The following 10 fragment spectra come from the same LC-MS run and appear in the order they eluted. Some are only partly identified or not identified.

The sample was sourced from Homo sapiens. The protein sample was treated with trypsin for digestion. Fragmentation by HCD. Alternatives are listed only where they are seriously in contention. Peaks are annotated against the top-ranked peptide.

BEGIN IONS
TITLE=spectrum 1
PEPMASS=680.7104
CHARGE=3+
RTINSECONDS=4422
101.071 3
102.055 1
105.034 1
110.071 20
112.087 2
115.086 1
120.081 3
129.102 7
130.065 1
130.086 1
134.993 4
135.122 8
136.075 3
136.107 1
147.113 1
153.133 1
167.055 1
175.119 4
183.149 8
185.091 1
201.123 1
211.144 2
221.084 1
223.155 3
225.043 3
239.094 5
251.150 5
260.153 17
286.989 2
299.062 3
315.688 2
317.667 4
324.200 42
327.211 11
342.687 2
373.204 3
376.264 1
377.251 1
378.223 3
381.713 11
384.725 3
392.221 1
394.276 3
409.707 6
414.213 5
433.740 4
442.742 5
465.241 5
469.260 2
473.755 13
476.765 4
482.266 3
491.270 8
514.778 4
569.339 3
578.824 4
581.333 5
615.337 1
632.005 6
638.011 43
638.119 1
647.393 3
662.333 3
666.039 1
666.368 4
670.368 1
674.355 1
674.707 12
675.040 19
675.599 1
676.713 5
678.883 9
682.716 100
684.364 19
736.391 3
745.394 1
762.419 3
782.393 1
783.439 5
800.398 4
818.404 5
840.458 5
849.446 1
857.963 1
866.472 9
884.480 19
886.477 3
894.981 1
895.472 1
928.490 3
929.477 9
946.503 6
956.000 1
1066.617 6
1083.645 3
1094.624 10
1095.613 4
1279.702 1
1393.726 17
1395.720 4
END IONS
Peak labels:
147.11 → y1 +K
647.39 → y5
324.20 → y5²⁺
762.42 → y6 +D
381.71 → y6²⁺
849.45 → y7 +S
946.50 → y8 +P
473.76 → y8²⁺
578.82 → y10²⁺ +PI
678.88 → y12²⁺ +VT
736.39 → y13²⁺ +D
327.21 → b3 +IGR
569.34 → b5 +IE
684.36 → b6 +D
342.69 → b6²⁺
783.44 → b7 +V
392.22 → b7²⁺
884.48 → b8 +T
442.74 → b8²⁺
491.27 → b9²⁺ +P
1094.62 → b10 +I
1393.73 → b13 +PSD
129.10 → y1-H2O
130.09 → y1-NH3
315.69 → y5-NH3²⁺
745.39 → y6-NH3
373.20 → y6-NH3²⁺
928.49 → y8-H2O
929.48 → y8-NH3
465.24 → y8-NH3²⁺
670.37 → y12-NH3²⁺
866.47 → b8-H2O
433.74 → b8-H2O²⁺
482.27 → b9-H2O²⁺
782.39 → b15-H2O²⁺
1066.62 → a10
674.71 → precursor-H2O³⁺
675.04 → precursor-NH3³⁺
183.15 → internal PI-CO
185.09 → internal PS
201.12 → internal VT
211.14 → internal PI
102.06 → imm E
112.09 → imm R-NH3
Best match: IGRIEDVTPIPSDSTRRK - high
Precursor mass error: -1.5 ppm
Intensity explained: 47%
Species: Homo sapiens
Order not shown by the fragments: I1-R3, I4-E5, S14-R17

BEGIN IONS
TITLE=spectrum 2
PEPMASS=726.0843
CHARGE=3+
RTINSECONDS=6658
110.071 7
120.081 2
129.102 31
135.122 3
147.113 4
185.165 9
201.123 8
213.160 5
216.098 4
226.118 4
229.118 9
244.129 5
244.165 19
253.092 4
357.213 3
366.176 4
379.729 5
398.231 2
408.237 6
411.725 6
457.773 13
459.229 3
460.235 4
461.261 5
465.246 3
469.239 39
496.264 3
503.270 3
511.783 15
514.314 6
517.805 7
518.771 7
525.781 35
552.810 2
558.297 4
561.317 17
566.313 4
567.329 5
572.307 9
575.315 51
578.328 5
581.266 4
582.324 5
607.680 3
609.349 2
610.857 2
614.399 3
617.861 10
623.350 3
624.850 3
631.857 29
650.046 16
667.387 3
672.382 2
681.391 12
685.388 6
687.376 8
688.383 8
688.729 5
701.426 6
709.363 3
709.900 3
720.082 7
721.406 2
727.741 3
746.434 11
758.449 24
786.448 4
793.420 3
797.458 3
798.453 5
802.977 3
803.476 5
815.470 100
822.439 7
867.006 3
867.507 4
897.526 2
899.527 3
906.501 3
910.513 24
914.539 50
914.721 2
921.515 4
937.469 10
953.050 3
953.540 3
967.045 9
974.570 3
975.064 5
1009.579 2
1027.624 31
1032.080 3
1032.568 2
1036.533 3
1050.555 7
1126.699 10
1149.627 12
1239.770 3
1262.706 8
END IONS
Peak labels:
147.11 → y1 +K
244.17 → y2 +P
614.40 → y5 +TRI
701.43 → y6 +S
758.45 → y7 +G
379.73 → y7²⁺
815.47 → y8 +G
408.24 → y8²⁺
914.54 → y9 +V
457.77 → y9²⁺
1027.62 → y10 +L
514.31 → y10²⁺
1126.70 → y11 +V
1239.77 → y12 +I
746.43 → y14²⁺ +HD
802.98 → y15²⁺ +I
867.01 → y16²⁺ +Q
974.57 → y18²⁺ +KS
650.05 → y18³⁺
1032.08 → y19²⁺ +D
229.12 → b2 +LD
357.21 → b3 +K
572.31 → b5 +SQ
685.39 → b6 +I
822.44 → b7 +H
411.73 → b7²⁺
937.47 → b8 +D
469.24 → b8²⁺
1050.56 → b9 +I
525.78 → b9²⁺
1149.63 → b10 +V
575.32 → b10²⁺
1262.71 → b11 +L
631.86 → b11²⁺
681.39 → b12²⁺ +V
709.90 → b13²⁺ +G
967.05 → b18²⁺
129.10 → y1-H2O
797.46 → y8-H2O
460.24 → b8-H2O²⁺
566.31 → b10-H2O²⁺
623.35 → b11-NH3²⁺
672.38 → b12-H2O²⁺
201.12 → a2
720.08 → precursor-H2O³⁺
185.17 → internal IV-CO
213.16 → internal IV
216.10 → internal SQ
244.13 → internal DK
253.09 → internal HD
366.18 → internal IHD
465.25 → internal HDIV
110.07 → imm H
803.48 → y15²⁺ 13C
867.51 → y16²⁺ 13C
975.06 → y18²⁺ 13C
Best match: LDKSQIHDIVLVGGSTRIPK - high
Precursor mass error: -3.0 ppm
Intensity explained: 77%
Species: Homo sapiens
Order not shown by the fragments: T16-I18

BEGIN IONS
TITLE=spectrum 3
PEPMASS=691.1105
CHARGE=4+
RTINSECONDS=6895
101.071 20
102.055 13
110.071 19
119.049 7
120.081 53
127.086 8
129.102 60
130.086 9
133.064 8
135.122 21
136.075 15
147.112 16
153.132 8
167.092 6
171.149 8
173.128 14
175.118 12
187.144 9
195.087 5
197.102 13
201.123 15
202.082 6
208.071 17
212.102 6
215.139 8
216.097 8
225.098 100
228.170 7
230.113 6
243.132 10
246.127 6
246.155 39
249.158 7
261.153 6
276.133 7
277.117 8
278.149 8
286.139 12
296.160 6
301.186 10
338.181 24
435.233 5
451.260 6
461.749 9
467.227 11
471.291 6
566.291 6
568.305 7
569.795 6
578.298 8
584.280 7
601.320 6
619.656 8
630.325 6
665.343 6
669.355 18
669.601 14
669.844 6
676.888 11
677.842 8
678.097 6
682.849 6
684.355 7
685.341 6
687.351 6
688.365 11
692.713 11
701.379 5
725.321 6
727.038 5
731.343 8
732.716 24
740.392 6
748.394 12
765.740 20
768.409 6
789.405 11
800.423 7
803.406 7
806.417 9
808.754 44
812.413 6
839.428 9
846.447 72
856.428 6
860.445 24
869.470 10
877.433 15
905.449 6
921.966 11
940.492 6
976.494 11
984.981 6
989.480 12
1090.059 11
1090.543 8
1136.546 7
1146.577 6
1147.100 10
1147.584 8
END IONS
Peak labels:
175.12 → y1 +R
246.16 → y2 +A
989.48 → y9
619.66 → y16³⁺
732.72 → y19³⁺ +PLE
765.74 → y20³⁺ +V
808.75 → y21³⁺ +E
846.45 → y22³⁺ +L
669.36 → y23⁴⁺ +H
225.10 → b2 +SH
338.18 → b3 +L
467.23 → b4 +E
566.29 → b5 +V
839.43 → b22³⁺
984.98 → y17-NH3²⁺
1090.06 → y19-NH3²⁺
197.10 → a2
102.06 → imm E
110.07 → imm H
669.60 → y23⁴⁺ 13C
Best match: SHLEVPLEENVNRRVLEEGSVEAR - fairly high
Precursor mass error: -0.9 ppm
Intensity explained: 38%
Species: Homo sapiens
Order not shown by the fragments: P6-E8, E9-V15, L16-E22

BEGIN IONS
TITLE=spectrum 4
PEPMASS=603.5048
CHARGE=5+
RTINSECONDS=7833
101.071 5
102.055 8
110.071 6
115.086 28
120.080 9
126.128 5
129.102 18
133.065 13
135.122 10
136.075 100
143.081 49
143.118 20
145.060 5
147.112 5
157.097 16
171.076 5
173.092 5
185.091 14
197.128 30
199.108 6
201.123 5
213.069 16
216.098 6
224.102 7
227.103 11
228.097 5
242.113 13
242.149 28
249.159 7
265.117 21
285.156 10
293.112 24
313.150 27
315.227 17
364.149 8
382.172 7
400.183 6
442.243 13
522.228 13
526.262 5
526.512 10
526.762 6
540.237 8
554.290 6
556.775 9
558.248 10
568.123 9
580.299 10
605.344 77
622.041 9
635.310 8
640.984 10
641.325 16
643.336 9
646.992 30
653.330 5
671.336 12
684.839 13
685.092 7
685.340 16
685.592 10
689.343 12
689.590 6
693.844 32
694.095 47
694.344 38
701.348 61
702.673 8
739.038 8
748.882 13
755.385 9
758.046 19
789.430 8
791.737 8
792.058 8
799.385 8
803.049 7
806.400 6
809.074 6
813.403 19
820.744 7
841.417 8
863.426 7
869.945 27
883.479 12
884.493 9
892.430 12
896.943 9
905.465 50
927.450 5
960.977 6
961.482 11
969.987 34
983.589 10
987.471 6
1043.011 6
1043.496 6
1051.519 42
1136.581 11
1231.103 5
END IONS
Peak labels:
147.11 → y1 +K
755.39 → y6
883.48 → y7 +K
442.24 → y7²⁺
556.78 → y9²⁺ +ND
748.88 → y12²⁺ +LRD
813.40 → y13²⁺ +E
869.95 → y14²⁺ +L
580.30 → y14³⁺
905.47 → y15²⁺ +A
969.99 → y16²⁺ +E
646.99 → y16³⁺
1051.52 → y17²⁺ +Y
701.35 → y17³⁺
739.04 → y18³⁺ +I
758.05 → y19³⁺ +G
791.74 → y20³⁺ +T
820.74 → y21³⁺ +S
863.43 → y23³⁺ +GA
892.43 → y24³⁺ +S
143.08 → b2 +AA
242.15 → b3 +V
554.29 → b7
641.33 → b8 +S
799.39 → b10 +TG
129.10 → y1-H2O
896.94 → y15-NH3²⁺
960.98 → y16-H2O²⁺
1043.01 → y17-NH3²⁺
115.09 → a2
145.06 → internal SG
157.10 → internal PS-CO
185.09 → internal PS
197.13 → internal VP
216.10 → internal SGA
224.10 → internal PSG-H2O
242.11 → internal PSG
265.12 → internal YE-CO
293.11 → internal YE
313.15 → internal PSGA
364.15 → internal YEA
400.18 → internal PSGAS
102.06 → imm E
136.08 → imm Y
961.48 → y16-H2O²⁺ 13C
Best match: AAVPSGASTGIYEALELRDNDKTRYMGK - high
Precursor mass error: -3.3 ppm
Intensity explained: 58%
Species: Homo sapiens
Order not shown by the fragments: G6-A7, L17-D19, N20-D21, T23-G27

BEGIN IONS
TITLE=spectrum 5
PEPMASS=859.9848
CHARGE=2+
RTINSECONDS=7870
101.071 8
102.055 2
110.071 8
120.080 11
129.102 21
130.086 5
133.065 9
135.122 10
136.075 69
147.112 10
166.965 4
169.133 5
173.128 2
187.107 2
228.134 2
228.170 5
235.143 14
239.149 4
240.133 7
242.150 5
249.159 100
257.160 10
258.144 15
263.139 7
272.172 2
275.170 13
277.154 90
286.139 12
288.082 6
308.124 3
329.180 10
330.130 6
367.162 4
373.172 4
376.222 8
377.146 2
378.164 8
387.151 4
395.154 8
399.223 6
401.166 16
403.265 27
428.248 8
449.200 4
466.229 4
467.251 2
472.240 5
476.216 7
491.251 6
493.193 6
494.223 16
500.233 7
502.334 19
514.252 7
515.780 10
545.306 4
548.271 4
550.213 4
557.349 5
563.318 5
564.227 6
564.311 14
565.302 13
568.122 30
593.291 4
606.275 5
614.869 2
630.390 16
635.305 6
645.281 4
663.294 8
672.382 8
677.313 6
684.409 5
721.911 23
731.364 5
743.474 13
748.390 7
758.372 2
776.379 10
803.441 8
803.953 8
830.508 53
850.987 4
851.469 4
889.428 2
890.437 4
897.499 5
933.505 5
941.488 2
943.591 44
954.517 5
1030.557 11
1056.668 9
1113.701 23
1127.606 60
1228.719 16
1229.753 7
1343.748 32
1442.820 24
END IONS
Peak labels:
147.11 → y1 +K
275.17 → y2 +Q
403.27 → y3 +K
502.33 → y4 +V
630.39 → y5 +Q
743.47 → y6 +L
830.51 → y7 +S
943.59 → y8 +I
1056.67 → y9 +L
1113.70 → y10 +G
557.35 → y10²⁺
1228.72 → y11 +D
614.87 → y11²⁺
1343.75 → y12 +D
672.38 → y12²⁺
1442.82 → y13 +V
721.91 → y13²⁺
803.44 → y14²⁺ +Y
277.15 → b2 +IY
376.22 → b3 +V
491.25 → b4 +D
606.28 → b5 +D
663.29 → b6 +G
776.38 → b7 +L
129.10 → y1-H2O
130.09 → y1-NH3
257.16 → y2-H2O
258.14 → y2-NH3
645.28 → b6-H2O
758.37 → b7-H2O
249.16 → a2
635.31 → a6
748.39 → a7
850.99 → precursor-H2O²⁺
851.47 → precursor-NH3²⁺
228.13 → internal QV
228.17 → internal VK
235.14 → internal YV-CO
242.15 → internal LQ
263.14 → internal YV
286.14 → internal DGL
288.08 → internal DDG
329.18 → internal SLQ
330.13 → internal VDD
378.16 → internal YVD
387.15 → internal VDDG
399.22 → internal DGLI
401.17 → internal DDGL
428.25 → internal SLQV
493.19 → internal YVDD
101.07 → imm Q
136.08 → imm Y
Best match: IYVDDGLISLQVKQK - high
Precursor mass error: -3.7 ppm
Intensity explained: 70%
Species: Homo sapiens
Order not shown by the fragments: none

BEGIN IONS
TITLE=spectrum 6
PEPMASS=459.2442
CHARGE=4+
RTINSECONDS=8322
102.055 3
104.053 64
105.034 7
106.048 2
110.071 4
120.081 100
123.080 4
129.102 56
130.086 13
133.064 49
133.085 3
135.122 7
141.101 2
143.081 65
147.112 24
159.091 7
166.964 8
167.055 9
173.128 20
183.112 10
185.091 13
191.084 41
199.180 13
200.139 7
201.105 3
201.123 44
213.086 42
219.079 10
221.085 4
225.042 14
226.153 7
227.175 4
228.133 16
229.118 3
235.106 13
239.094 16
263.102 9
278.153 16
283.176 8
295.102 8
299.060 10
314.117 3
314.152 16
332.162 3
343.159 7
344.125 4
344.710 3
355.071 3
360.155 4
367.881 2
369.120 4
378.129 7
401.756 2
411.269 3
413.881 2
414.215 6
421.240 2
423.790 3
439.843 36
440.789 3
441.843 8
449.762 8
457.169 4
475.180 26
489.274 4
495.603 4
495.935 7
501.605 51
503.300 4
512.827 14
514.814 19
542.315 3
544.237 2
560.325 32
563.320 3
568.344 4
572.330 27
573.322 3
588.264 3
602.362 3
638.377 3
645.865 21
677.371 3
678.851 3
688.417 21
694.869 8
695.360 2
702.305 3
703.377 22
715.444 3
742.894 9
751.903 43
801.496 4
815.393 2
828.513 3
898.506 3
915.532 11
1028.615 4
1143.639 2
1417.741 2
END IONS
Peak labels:
147.11 → y1 +K
278.15 → y2 +M
503.30 → y4 +PK
560.33 → y5 +G
688.42 → y6 +K
344.71 → y6²⁺
801.50 → y7 +L
915.53 → y8 +N
1028.62 → y9 +L
514.81 → y9²⁺
1143.64 → y10 +D
572.33 → y10²⁺
645.87 → y11²⁺ +F
703.38 → y12²⁺ +D
751.90 → y13²⁺ +P
501.61 → y13³⁺
201.12 → b2 +IS
332.16 → b3 +M
544.24 → b5 +PD
129.10 → y1-H2O
130.09 → y1-NH3
898.51 → y8-NH3
449.76 → y8-NH3²⁺
563.32 → y10-H2O²⁺
694.87 → y12-NH3²⁺
742.89 → y13-H2O²⁺
183.11 → b2-H2O
314.15 → b3-H2O
173.13 → a2
185.09 → internal PD-CO
191.08 → internal SM-CO
200.14 → internal LN-CO
213.09 → internal PD
219.08 → internal SM
226.15 → internal PK
228.13 → internal LN
229.12 → internal DL
235.11 → internal DF-CO
263.10 → internal DF
283.18 → internal KGP
343.16 → internal DLN
344.13 → internal MPD
360.16 → internal PDF
378.13 → internal DFD
411.27 → internal KGPK
414.22 → internal GPKM
475.18 → internal PDFD
588.26 → internal PDFDL
702.31 → internal PDFDLN
104.05 → imm M
120.08 → imm F
Best match: ISMPDFDLNLKGPKMK - high
Precursor mass error: -2.8 ppm
Intensity explained: 70%
Species: Homo sapiens
Order not shown by the fragments: I1-S2, P13-K14

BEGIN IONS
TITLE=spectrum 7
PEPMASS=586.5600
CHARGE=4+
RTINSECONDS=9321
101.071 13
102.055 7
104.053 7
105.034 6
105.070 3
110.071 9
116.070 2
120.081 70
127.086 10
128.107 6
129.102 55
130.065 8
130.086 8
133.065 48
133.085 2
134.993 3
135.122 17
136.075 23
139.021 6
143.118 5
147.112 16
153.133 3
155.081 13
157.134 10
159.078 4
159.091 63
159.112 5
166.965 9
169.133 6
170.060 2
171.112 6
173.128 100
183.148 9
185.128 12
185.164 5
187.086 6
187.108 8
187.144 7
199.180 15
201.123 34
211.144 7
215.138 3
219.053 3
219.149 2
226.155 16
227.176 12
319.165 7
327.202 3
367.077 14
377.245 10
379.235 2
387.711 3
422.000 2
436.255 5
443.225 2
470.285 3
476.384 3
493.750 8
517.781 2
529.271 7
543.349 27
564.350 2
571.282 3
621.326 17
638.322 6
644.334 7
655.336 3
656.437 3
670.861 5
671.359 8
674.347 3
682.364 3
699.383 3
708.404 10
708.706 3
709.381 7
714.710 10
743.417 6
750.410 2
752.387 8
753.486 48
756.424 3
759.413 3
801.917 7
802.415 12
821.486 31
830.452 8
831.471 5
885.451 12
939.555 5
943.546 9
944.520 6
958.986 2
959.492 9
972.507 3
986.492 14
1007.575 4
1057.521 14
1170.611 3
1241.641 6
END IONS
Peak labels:
147.11 → y1 +K
571.28 → y5
699.38 → y6 +K
885.45 → y8 +GE
443.23 → y8²⁺
986.49 → y9 +T
493.75 → y9²⁺
1057.52 → y10 +A
529.27 → y10²⁺
1170.61 → y11 +L
1241.64 → y12 +A
621.33 → y12²⁺
670.86 → y13²⁺ +V
801.92 → y15²⁺ +N(+0.98)F
959.49 → y18²⁺ +TVD
201.12 → b2 +TV
129.10 → y1-H2O
130.09 → y1-NH3
682.36 → y6-NH3
173.13 → a2
327.20 → internal PKT
102.06 → imm E
120.08 → imm F
136.08 → imm Y
671.36 → y13²⁺ 13C
802.42 → y15²⁺ 13C
Best match: TVPKTVDN(+0.98)FVALATGEKGFGYK - high
Precursor mass error: -2.1 ppm
Intensity explained: 41%
Species: Homo sapiens
Order not shown by the fragments: T1-V2, P3-K4, T5-D7, N8-F9, G15-E16, G18-Y21

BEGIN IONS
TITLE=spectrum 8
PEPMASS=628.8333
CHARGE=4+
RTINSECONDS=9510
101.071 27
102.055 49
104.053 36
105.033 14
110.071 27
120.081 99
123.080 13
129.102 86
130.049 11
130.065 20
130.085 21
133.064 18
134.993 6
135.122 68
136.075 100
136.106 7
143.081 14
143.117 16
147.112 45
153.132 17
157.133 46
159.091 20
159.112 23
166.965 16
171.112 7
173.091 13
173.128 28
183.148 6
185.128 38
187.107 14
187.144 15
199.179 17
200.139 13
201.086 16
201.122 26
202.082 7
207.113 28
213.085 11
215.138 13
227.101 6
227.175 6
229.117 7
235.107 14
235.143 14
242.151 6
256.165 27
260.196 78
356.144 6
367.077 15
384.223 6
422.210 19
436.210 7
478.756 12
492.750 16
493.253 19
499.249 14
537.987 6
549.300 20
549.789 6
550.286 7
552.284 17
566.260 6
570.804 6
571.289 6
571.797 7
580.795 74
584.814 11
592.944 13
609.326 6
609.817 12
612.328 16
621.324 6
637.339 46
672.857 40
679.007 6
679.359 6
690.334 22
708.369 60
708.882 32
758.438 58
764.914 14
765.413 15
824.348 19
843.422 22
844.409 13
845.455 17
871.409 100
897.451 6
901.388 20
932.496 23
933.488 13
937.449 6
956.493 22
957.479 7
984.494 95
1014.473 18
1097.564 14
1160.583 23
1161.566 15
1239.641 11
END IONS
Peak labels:
147.11 → y1 +K
260.20 → y2 +I
758.44 → y7
932.50 → y9 +SS
552.28 → y11²⁺ +GN
1160.58 → y12 +G
580.80 → y12²⁺
637.34 → y13²⁺ +L
672.86 → y14²⁺ +A
708.37 → y15²⁺ +A
764.91 → y16²⁺ +L
550.29 → b4
621.32 → b5 +A
871.41 → b7 +SY
436.21 → b7²⁺
984.49 → b8 +L
492.75 → b8²⁺
1097.56 → b9 +L
549.30 → b9²⁺
584.81 → b10²⁺ +A
1239.64 → b11 +A
129.10 → y1-H2O
130.09 → y1-NH3
571.80 → y12-H2O²⁺
690.33 → b6-H2O
956.49 → a8
143.08 → internal AA
143.12 → internal VA-CO
157.13 → internal LA-CO
171.11 → internal VA
185.13 → internal LA
199.18 → internal LL-CO
200.14 → internal AK
201.12 → internal DI-CO
202.08 → internal NS
227.18 → internal LL
229.12 → internal DI
242.15 → internal ALG
256.17 → internal LAA
384.22 → internal PSAK
499.25 → internal PSAKD
612.33 → internal PSAKDI
104.05 → imm M
136.08 → imm Y
493.25 → b8²⁺ 13C
765.41 → y16²⁺ 13C
Best match: MRYVASYLLAALGGNSSPSAKDIK - high
Precursor mass error: -4.6 ppm
Intensity explained: 60%
Species: Homo sapiens
Order not shown by the fragments: M1-V4, S6-Y7, G14-N15, P18-D22

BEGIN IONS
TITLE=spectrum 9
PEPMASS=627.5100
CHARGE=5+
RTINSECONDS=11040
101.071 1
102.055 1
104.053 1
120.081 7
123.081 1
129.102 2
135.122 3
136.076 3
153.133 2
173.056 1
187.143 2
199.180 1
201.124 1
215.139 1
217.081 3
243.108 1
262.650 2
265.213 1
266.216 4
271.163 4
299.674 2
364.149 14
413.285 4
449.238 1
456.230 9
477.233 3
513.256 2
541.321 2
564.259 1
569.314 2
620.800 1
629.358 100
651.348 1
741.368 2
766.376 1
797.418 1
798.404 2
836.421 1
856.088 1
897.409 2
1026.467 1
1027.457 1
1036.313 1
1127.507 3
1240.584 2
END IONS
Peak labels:
651.35 → y6
766.38 → y7 +D
897.41 → y8 +M
1026.47 → y9 +E
1127.51 → y10 +T
564.26 → y10²⁺
1240.58 → y11 +L
620.80 → y11²⁺
798.40 → y23³⁺
456.23 → b5
569.31 → b6 +I
741.37 → b8 +GD
513.26 → b17³⁺
129.10 → y1-H2O
541.32 → a6
101.07 → imm Q
102.06 → imm E
104.05 → imm M
Best match: ARGGNIGDGGGAADRVIN(+0.98)QILTEMDGMSTKK - low; else ARGGNIGDGGGAADRVINQ(+0.98)ILTEMDGMSTKK - very low; else ARGGNIGDGGGAADRVINQILTEMDGMSTKK with an M+1 precursor - very low
Species: Homo sapiens

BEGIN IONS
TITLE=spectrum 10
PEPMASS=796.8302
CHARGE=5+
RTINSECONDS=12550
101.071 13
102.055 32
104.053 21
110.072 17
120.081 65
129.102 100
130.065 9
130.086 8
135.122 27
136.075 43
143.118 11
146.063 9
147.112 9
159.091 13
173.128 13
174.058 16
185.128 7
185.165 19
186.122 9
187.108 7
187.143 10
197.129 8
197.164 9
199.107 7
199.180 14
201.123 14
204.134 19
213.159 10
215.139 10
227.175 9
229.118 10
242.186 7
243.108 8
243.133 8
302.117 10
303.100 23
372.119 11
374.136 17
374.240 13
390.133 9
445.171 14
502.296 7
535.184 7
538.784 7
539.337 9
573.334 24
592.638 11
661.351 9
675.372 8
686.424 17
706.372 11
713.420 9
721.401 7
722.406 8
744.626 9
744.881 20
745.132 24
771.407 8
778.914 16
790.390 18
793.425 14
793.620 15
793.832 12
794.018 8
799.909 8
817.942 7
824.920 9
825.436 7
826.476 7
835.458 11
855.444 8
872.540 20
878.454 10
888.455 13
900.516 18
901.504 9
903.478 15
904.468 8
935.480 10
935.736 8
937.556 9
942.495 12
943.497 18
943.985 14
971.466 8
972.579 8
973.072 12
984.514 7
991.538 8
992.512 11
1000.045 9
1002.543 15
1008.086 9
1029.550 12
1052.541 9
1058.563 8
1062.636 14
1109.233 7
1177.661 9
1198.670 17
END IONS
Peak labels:
147.11 → y1 +K
204.13 → y2 +G
374.24 → y4 +GI
502.30 → y5 +Q
573.33 → y6 +A
686.42 → y7 +I
900.52 → y9 +DV
1029.55 → y10 +E
721.40 → y14²⁺
778.91 → y15²⁺ +N(+0.98)
835.46 → y16²⁺ +L
943.50 → y18²⁺ +SE
1000.05 → y19²⁺ +I
242.19 → b2 +KI
713.42 → b7
991.54 → b18²⁺
661.35 → b18³⁺
984.51 → b27³⁺
129.10 → y1-H2O
130.09 → y1-NH3
186.12 → y2-H2O
187.11 → y2-NH3
793.43 → precursor-NH3⁵⁺
101.07 → imm Q
102.06 → imm E
793.62 → precursor-NH3⁵⁺ 13C
Best match: KILDSVGIEADDDRLNKVISELN(+0.98)GKNIEDVIAQGIGK - fairly high
Precursor mass error: +0.8 ppm
Intensity explained: 31%
Species: Homo sapiens
Order not shown by the fragments: K1-I2, L3-G7, I8-V18, S20-E21, G24-I27, D29-V30, G34-I35